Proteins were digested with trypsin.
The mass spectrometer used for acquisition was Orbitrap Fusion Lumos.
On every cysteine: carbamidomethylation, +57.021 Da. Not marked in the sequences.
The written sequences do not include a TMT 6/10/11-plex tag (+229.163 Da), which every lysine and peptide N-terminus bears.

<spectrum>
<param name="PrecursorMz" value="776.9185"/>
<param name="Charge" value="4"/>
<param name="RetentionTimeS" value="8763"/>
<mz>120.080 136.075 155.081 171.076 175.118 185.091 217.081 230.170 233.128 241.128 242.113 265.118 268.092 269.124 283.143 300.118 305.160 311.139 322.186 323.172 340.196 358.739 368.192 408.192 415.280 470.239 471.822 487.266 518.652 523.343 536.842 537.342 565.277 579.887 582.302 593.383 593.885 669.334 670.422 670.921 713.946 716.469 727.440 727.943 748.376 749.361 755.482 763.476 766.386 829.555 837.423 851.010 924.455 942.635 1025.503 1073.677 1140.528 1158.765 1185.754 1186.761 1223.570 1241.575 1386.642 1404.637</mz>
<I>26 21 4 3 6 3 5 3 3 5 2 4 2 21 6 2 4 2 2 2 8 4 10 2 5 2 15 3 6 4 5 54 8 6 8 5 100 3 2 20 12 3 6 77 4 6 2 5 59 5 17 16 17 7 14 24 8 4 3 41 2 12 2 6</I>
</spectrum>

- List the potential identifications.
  {"KEILMIPGNVFYTDTSAPSPYFR": "99%"}

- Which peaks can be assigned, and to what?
  * 120.080 = imm F
* 136.075 = imm Y
* 155.081 = int(PG)
* 175.118 = y1
* 185.091 = int(PS)
* 217.081 = int(TD)
* 230.170 = tag ion
* 265.118 = int(YT)
* 269.124 = int(PGN)
* 283.143 = y4-17^2
* 305.160 = y2-17
* 311.139 = int(FY)
* 322.186 = y2
* 358.739 = b2^2
* 368.192 = int(PGNV)
* 408.192 = int(PYF)
* 415.280 = b3^2
* 471.822 = b4^2
* 537.342 = b5^2
* 565.277 = y4-17
* 582.302 = y4
* 593.885 = b6^2
* 669.334 = y5
* 670.921 = b8^2
* 716.469 = b2
* 727.943 = b9^2
* 748.376 = y6-18
* 749.361 = y6-17
* 766.386 = y6
* 829.555 = b3
* 837.423 = y7
* 851.010 = b11^2
* 924.455 = y8
* 942.635 = b4
* 1025.503 = y9
* 1073.677 = b5
* 1140.528 = y10
* 1158.765 = a6
* 1186.761 = b6
* 1223.570 = y11-18
* 1241.575 = y11
* 1404.637 = y12

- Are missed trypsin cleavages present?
  missed=1; after K1.

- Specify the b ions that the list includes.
  b2, b3, b4, b5, b6, b8, b9 and b11.